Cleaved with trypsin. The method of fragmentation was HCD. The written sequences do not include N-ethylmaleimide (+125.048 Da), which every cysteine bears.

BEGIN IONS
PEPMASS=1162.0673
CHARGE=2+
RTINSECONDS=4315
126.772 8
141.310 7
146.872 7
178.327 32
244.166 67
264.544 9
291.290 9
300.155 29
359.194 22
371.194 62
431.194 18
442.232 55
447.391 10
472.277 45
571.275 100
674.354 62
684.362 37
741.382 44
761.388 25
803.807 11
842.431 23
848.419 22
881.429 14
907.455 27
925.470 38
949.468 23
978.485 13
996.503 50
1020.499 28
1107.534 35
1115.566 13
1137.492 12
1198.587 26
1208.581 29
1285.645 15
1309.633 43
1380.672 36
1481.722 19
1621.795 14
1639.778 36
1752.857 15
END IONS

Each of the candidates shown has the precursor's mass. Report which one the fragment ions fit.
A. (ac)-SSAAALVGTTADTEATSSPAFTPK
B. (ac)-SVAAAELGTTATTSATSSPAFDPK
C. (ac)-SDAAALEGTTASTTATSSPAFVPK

B - (ac)-SVAAAELGTTATTSATSSPAFDPK.

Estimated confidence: 99%
Peak labels:
- b6, 571.275
- y2, 244.166
- b4, 371.194
- y6, 674.354
- b5, 442.232
- b11-H2O, 996.503
- b8, 741.382
- y13, 1309.633
- b10-H2O, 925.470
- b7, 684.362
- y14, 1380.672
- y17, 1639.778
- y11, 1107.534
- y12, 1208.581
- b3, 300.155
- y10, 1020.499
- b13-H2O, 1198.587
- y7, 761.388
- y9, 949.468
- b9, 842.431
- y3, 359.194
- y8, 848.419
- y15, 1481.722
- int(PAFD), 431.194
- b14-H2O, 1285.645
- y18, 1752.857
- y17-H2O, 1621.795
- b12, 1115.566